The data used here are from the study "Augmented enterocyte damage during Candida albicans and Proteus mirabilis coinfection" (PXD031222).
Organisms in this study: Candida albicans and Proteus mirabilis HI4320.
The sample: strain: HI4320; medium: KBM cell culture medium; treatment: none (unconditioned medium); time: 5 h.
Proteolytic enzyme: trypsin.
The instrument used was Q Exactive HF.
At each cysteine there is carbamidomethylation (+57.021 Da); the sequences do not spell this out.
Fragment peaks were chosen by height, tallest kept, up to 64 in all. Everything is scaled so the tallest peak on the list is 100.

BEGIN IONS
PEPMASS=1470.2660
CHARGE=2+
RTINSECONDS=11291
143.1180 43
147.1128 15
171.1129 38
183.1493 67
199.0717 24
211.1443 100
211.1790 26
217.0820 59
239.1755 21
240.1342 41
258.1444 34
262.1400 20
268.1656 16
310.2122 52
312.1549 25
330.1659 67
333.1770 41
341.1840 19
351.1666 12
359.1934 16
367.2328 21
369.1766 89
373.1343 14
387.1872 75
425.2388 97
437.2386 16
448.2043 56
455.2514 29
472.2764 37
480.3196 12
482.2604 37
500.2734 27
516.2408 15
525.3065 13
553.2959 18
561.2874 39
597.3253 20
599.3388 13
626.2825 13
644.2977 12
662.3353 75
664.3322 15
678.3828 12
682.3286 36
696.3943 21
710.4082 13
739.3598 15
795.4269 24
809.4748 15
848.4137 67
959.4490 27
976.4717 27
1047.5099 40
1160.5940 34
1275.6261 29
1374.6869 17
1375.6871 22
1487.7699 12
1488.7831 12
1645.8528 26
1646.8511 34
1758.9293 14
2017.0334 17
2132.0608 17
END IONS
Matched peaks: 143.1180: a2, 147.1128: y1, 171.1129: b2, 183.1493: LP-CO internal, 199.0717: SE-H2O internal, 211.1443: LP internal, 217.0820: SE internal, 240.1342: b3-H2O, 258.1444: b3, 262.1400: y2, 310.2122: PLV internal, 312.1549: ISE-H2O internal, 330.1659: ISE internal, 333.1770: y3, 359.1934: a4, 369.1766: b4-H2O, 373.1343: DGAE internal, 387.1872: b4, 425.2388: PLVD internal, 448.2043: y4, 472.2764: a5, 482.2604: b5-H2O, 500.2734: b5, 553.2959: PLVDGA internal, 561.2874: y5, 597.3253: b6, 662.3353: y6, 710.4082: b7, 809.4748: b8, 848.4137: y7, 959.4490: y8-NH3, 976.4717: y8, 1047.5099: y9, 1160.5940: y10, 1275.6261: y11, 1374.6869: y12, 1375.6871: y12 13C, 1487.7699: y13, 1488.7831: y13 13C, 1645.8528: y15, 1646.8511: y15 13C, 1758.9293: y16
Sequences that fit:
#1 GISELPLVDGAELGTLVDLAQWTLDADK: 99%
Modified residues: none
Explained intensity: 80%
Bonds covered: 22 of 27
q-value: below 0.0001
Protein: Protein YchN (PMI0134, B4EU72)
Species: Proteus mirabilis
Precursor neutral mass: 2938.517 Da
Residues the ladder does not order: G1-I2, D9-E12, G14-T15